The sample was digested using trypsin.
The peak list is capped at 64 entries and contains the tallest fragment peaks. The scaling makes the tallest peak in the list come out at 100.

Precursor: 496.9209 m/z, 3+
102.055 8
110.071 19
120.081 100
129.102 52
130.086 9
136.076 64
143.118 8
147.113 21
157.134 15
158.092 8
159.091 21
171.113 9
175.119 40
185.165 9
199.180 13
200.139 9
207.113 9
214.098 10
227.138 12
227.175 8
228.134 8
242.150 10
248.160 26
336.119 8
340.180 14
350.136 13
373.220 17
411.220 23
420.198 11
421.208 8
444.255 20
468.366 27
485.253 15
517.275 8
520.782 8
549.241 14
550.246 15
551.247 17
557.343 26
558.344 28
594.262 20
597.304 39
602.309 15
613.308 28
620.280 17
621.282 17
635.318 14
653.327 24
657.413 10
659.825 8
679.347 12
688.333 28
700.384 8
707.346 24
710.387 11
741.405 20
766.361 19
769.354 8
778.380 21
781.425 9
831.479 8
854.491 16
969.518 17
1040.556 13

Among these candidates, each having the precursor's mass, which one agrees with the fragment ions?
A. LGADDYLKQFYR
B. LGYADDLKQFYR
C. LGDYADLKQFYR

C

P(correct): 99%
Explained peaks:
120.081 Imm-F
136.076 Imm-Y
175.119 y_1
613.308 y_4
688.333 y_11²⁺
741.405 y_5
969.518 y_7
854.491 y_6
485.253 y_3
602.309 y_9²⁺
350.136 internal-DYA
1040.556 y_8
171.113 b_2
143.118 a_2
520.782 y_8²⁺
336.119 internal-GDY
158.092 y_1-NH3
659.825 y_10²⁺
Probable second peptide in the scan: KQYPISLVLAPTR (3+, m/z 495.96): y_3 373.220, y_4 444.255, b_4 517.275, y_5 557.343